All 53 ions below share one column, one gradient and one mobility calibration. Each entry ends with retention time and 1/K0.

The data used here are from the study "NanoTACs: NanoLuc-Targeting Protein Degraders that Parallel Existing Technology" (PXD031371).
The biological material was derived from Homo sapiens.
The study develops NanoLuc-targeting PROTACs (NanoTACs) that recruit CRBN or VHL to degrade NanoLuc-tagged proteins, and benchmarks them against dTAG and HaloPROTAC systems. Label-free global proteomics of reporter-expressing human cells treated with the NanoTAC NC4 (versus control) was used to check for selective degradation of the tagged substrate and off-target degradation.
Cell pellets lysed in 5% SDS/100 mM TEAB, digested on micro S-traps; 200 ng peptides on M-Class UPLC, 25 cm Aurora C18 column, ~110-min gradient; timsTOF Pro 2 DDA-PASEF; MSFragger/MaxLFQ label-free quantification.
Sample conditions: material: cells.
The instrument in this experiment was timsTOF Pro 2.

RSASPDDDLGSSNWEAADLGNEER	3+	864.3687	72.9	0.897
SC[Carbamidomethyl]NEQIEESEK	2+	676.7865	15.1	0.918
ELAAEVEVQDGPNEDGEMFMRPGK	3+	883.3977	84.2	0.927
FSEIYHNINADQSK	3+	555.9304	50.9	0.787
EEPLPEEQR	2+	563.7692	39.6	0.848
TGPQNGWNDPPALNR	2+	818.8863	61.6	1.000
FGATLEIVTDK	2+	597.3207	74.8	0.884
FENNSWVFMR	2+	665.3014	85.9	0.908
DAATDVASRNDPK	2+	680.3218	34.3	0.945
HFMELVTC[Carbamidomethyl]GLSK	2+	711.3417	75.1	0.976
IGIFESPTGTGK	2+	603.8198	65.4	0.881
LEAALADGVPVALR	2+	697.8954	86.5	0.954
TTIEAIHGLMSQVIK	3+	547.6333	93.3	0.815
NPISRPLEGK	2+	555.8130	36.6	0.866
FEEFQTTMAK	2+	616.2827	59.0	0.905
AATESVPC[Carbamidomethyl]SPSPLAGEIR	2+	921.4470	71.4	1.071
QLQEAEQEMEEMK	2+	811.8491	65.3	1.003
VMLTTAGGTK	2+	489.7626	41.6	0.792
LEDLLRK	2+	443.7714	41.7	0.781
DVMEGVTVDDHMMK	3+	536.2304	70.3	0.807
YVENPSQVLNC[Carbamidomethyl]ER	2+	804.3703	63.5	1.004
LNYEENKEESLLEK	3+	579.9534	57.0	0.787
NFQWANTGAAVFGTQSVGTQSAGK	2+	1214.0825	91.4	1.231
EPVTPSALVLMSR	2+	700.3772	87.0	0.974
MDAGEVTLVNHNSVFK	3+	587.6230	71.6	0.850
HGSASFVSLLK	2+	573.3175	63.9	0.891
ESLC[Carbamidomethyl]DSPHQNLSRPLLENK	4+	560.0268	55.5	0.837
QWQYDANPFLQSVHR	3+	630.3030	85.0	0.893
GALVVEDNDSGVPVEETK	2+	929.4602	66.5	1.087
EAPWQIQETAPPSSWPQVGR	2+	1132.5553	93.7	1.185
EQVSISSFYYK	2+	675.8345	77.7	0.947
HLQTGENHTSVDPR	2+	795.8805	13.8	0.996
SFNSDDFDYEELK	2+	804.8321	81.0	1.019
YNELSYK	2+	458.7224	41.0	0.774
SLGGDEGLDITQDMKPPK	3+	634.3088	76.6	0.875
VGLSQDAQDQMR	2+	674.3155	47.7	0.920
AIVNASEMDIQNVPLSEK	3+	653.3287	86.6	0.855
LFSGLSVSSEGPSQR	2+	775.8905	69.1	0.982
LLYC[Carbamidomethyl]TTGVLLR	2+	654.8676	83.0	0.935
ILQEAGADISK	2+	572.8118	47.5	0.861
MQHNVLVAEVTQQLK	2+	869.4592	77.2	1.074
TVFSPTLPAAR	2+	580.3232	68.3	0.872
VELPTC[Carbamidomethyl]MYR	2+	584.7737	67.6	0.862
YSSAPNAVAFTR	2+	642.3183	54.5	0.908
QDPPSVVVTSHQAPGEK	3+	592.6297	45.6	0.880
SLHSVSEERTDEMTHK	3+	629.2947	33.7	0.848
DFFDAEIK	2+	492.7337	80.2	0.800
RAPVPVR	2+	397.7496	12.2	0.730
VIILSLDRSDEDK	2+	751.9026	65.9	1.019
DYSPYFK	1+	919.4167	57.7	1.306
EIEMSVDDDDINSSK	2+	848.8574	63.9	1.020
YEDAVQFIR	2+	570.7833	68.6	0.870
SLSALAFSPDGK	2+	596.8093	73.3	0.878